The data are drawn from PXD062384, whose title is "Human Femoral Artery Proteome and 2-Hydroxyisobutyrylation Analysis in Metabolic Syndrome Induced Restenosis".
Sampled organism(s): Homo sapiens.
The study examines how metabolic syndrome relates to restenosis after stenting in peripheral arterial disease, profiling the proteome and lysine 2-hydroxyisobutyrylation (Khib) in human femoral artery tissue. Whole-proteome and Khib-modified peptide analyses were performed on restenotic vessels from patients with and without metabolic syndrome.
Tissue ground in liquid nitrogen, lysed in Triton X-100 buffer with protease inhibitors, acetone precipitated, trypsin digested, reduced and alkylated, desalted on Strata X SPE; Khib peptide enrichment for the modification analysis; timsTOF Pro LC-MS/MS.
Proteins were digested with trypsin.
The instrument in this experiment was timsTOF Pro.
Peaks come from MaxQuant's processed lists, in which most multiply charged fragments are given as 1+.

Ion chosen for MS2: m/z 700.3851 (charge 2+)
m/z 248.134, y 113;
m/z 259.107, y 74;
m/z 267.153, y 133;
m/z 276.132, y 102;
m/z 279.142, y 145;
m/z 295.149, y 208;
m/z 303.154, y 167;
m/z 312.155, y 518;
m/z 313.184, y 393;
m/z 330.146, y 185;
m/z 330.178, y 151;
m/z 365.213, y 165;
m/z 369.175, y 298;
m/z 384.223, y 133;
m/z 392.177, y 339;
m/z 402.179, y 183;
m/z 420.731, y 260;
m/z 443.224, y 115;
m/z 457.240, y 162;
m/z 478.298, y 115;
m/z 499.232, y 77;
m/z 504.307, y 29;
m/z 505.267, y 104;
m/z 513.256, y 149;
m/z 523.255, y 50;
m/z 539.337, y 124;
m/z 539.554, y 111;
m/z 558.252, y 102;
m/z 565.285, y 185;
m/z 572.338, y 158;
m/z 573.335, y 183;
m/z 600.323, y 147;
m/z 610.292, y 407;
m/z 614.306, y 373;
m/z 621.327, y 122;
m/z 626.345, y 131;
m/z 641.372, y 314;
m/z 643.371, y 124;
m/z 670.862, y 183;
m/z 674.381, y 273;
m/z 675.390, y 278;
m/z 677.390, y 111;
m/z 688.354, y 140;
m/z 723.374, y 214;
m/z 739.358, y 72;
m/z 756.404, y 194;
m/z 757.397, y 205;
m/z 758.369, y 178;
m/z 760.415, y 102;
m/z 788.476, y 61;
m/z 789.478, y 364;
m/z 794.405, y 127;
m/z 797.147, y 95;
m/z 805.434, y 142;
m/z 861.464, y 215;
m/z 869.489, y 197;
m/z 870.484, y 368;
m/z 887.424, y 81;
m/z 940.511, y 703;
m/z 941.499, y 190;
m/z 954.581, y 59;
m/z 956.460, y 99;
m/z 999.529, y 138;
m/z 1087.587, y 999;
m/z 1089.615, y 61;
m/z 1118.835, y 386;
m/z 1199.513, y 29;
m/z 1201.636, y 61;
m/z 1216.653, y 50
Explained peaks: 313.184 (b3), 365.213 (y3), 443.224 (b4-17), 478.298 (y4), 505.267 (int. LDYL), 641.372 (y5), 739.358 (y6-17), 756.404 (y6), 869.489 (y7), 940.511 (y8), 1087.587 (y9)
Ranking:
1. AIQFALDYLFAK | 0.99
Mods: none; Monoisotopic mass: 1398.7547 Da; Intensity explained: 25%; Order not shown by the fragments: A1-Q3, F10-K12